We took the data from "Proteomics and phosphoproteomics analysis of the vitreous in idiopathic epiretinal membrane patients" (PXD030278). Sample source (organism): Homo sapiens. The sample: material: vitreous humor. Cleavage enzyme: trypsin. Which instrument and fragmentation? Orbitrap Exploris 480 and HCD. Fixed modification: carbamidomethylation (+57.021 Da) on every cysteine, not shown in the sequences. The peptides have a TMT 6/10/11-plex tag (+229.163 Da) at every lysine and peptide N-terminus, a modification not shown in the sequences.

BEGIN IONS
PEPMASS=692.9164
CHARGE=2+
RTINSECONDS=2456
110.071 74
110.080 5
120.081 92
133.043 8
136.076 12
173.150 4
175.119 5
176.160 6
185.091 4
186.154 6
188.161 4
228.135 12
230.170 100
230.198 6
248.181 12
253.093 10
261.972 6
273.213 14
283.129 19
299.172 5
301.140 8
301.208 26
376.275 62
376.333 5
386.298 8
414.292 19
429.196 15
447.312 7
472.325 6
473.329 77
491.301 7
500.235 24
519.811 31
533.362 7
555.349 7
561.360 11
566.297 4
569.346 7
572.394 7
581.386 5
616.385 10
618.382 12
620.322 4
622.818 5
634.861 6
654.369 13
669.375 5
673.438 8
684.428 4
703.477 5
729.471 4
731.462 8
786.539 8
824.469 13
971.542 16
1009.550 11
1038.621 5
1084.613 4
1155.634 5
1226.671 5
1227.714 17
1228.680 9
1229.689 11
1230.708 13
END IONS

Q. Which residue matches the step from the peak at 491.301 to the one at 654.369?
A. The observed gap, 163.068, agrees with the residue mass of tyrosine (Y), 163.063.

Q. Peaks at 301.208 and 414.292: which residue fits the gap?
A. Spacing 113.084 -> leucine or isoleucine (L/I), residue mass 113.084.

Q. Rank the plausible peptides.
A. AIFGLYDK
How sure: very strong

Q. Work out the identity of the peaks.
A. 120.081 [imm(F)], 136.076 [imm(Y)], 230.170 [intact tag], 273.213 [a1], 301.208 [b1], 376.275 [y1], 386.298 [a2], 414.292 [b2], 491.301 [y2], 533.362 [a3], 561.360 [b3], 618.382 [b4], 654.369 [y3], 731.462 [b5], 824.469 [y5], 971.542 [y6], 1009.550 [b7], 1084.613 [y7]